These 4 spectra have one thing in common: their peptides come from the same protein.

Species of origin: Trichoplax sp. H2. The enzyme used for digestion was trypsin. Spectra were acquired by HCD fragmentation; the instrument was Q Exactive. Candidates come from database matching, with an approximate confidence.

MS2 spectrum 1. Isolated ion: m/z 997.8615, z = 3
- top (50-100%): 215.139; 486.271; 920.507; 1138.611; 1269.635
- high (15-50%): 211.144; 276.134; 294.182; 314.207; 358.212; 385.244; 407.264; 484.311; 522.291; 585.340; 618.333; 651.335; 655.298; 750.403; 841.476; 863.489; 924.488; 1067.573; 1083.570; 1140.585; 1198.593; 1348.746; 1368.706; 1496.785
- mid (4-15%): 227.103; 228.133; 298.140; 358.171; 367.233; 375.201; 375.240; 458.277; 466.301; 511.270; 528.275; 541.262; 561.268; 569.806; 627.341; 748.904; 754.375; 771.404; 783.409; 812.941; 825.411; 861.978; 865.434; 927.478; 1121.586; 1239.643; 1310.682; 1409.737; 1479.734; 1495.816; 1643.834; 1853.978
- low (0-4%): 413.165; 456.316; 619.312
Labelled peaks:
mz,ion
294.182,y2 +FK
407.264,y3 +L
522.291,y4 +D
651.335,y5 +E
750.403,y6 +V
863.489,y7 +L
920.507,y8 +G
1083.570,y9 +Y
1198.593,y10 +D
1269.635,y11 +A
1368.706,y12 +V
1643.834,y14 +FQ
1853.978,y16 +PI
927.478,y16 2+
215.139,b2 +TI
314.207,b3 +V
385.244,b4 +A
484.311,b5 +V
841.476,b8 +NKD
1067.573,b10 +PE
1138.611,b11 +A
569.806,b11 2+
618.333,b12 2+ +P
1348.746,b13 +I
1495.816,b14 +F
861.978,b16 2+ +QV
1121.586,b21 2+
1479.734,y13-NH3
367.233,b4-H2O
466.301,b5-H2O
456.316,a5
211.144,int(PI)
227.103,int(PE)
228.133,int(QV)
276.134,int(FQ)
298.140,int(PEA)
358.171,int(NKD)
358.212,int(PIF)
375.201,int(FQV)
413.165,int(DPEA)
486.271,int(PIFQ)
585.340,int(PIFQV)
Possible identities:
* TIVAVNKDPEAPIFQVADYGLVEDLFK (confidence 0.99)

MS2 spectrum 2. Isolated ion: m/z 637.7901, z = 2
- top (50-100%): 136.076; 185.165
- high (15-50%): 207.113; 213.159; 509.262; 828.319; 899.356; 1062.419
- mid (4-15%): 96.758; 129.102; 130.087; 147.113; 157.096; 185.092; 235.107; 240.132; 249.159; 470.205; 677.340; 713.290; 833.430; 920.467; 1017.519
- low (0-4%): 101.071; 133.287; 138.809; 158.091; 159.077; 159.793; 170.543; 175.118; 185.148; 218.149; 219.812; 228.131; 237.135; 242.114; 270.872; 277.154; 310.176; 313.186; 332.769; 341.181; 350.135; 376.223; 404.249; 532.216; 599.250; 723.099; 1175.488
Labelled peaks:
mz,ion
147.113,y1 +K
310.176,y2 +Y
470.205,y3 +C(+57.02)
599.250,y4 +E
713.290,y5 +N
828.319,y6 +D
899.356,y7 +A
1062.419,y8 +Y
213.159,b2 +VL
376.223,b3 +Y
129.102,y1-H2O
130.087,y1-NH3
185.165,a2
207.113,int(YA-CO)
235.107,int(YA)
249.159,int(LY-CO)
277.154,int(LY)
350.135,int(YAD)
136.076,imm Y
Possible identities:
* VLYADNEC(+57.02)YK (confidence 0.99)

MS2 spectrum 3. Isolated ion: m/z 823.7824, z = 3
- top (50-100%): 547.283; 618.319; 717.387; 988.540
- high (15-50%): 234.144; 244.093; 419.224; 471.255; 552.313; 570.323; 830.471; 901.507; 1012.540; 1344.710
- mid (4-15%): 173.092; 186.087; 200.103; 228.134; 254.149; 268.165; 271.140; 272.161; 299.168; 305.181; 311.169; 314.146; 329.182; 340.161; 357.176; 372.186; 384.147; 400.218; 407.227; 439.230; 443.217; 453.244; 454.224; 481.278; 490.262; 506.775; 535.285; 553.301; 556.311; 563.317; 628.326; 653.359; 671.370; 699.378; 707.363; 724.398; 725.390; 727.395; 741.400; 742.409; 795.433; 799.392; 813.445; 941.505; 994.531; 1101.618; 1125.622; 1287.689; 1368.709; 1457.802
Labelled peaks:
mz,ion
234.144,y2 +SK
305.181,y3 +A
419.224,y4 +N
490.262,y5 +A
547.283,y6 +G
618.319,y7 +A
717.387,y8 +V
830.471,y9 +L
901.507,y10 +A
988.540,y11 +S
1101.618,y12 +I
1287.689,y14 +GE
1344.710,y15 +G
1457.802,y16 +I
173.092,b2 +AT
400.218,b4 +LN
471.255,b5 +A
570.323,b6 +V
671.370,b7 +T
742.409,b8 +A
813.445,b9 +A
941.505,b10 +Q
1012.540,b11 +A
1125.622,b12 +I
1368.709,b15 +GGE
699.378,y8-H2O
407.227,y9-NH3 2+
268.165,b3-H2O
453.244,b5-H2O
454.224,b5-NH3
552.313,b6-H2O
553.301,b6-NH3
653.359,b7-H2O
724.398,b8-H2O
795.433,b9-H2O
994.531,b11-H2O
186.087,int(NA)
200.103,int(AQ)
228.134,int(LN)
244.093,int(GGE)
254.149,int(AVT-H2O)
271.140,int(AAQ)
272.161,int(AVT)
299.168,int(LNA)
311.169,int(TLN-H2O)
314.146,int(AGAN)
329.182,int(TLN)
357.176,int(IGGE)
372.186,int(TAAQ)
Possible identities:
* ATLNAVTAAQAIGGEISALVAGANASK (confidence 0.99)

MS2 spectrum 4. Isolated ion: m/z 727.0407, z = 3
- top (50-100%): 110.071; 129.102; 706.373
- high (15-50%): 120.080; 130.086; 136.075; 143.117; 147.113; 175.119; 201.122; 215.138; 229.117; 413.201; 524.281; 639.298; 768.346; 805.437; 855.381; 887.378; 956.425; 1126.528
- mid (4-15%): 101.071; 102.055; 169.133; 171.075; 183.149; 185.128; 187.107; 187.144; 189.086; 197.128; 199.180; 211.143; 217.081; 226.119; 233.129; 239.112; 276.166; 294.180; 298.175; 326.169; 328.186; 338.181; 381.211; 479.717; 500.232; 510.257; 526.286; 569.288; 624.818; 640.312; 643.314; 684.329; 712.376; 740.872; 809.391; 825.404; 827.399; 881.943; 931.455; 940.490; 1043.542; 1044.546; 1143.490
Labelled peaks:
mz,ion
175.119,y1 +R
276.166,y2 +T
524.281,y4 +TF
639.298,y5 +D
768.346,y6 +E
855.381,y7 +S
956.425,y8 +T
1126.528,y10 +GI
229.117,b2 +LD
328.186,b3 +V
712.376,b7
827.399,b8 +D
940.490,b9 +I
825.404,y15-H2O 2+
809.391,b8-H2O
201.122,a2
298.175,int(SPI)
413.201,int(PISD)
526.286,int(PISDI)
102.055,imm E
120.080,imm F
Possible identities:
* LDVSPISDIIGITSEDTFTR (confidence 0.99)

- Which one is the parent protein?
  Electron transfer flavoprotein subunit alpha (TRIADDRAFT_63743, B3RRS3, Trichoplax adhaerens).

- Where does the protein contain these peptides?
  ATLNAVTAAQAIGGEISALVAGANASK (43-69), VLYADNECYK (83-92), LDVSPISDIIGITSEDTFTR (134-153), TIVAVNKDPEAPIFQVADYGLVEDLFK (302-328).

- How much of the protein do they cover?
  84 of 343 residues (24%).